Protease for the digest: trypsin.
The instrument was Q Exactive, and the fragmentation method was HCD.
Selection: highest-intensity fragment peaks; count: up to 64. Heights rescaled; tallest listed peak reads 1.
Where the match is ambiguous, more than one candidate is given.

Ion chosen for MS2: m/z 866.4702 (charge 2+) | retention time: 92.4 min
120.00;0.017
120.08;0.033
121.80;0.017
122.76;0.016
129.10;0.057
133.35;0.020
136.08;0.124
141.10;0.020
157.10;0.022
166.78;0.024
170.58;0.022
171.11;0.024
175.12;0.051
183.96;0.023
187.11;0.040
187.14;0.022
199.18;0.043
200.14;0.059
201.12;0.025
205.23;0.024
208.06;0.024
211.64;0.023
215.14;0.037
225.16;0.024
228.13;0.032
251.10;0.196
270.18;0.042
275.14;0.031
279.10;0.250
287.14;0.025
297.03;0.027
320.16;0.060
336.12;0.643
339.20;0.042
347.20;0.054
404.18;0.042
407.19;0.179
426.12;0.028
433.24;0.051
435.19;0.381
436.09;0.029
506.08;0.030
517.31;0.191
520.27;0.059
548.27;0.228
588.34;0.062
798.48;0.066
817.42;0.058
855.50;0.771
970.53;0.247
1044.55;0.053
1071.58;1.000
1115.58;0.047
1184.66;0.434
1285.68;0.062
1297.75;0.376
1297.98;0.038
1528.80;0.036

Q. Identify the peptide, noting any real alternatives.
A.
#1 DYGVLITDGPLAGITAR, 0.99

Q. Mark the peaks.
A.
129.10  int GV-CO
136.08  immonium Y
157.10  int GV
171.11  int GI
175.12  y1
187.14  int IT-CO
215.14  int IT
251.10  a2
270.18  int GVL
279.10  b2
320.16  int YGV
336.12  b3
339.20  int GPLA
347.20  y3
407.19  a4
433.24  int YGVL
435.19  b4
517.31  y5
520.27  a5
548.27  b5
588.34  y6
798.48  y8
855.50  y9
970.53  y10
1071.58  y11
1184.66  y12
1297.75  y13

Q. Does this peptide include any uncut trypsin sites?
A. No missed sites.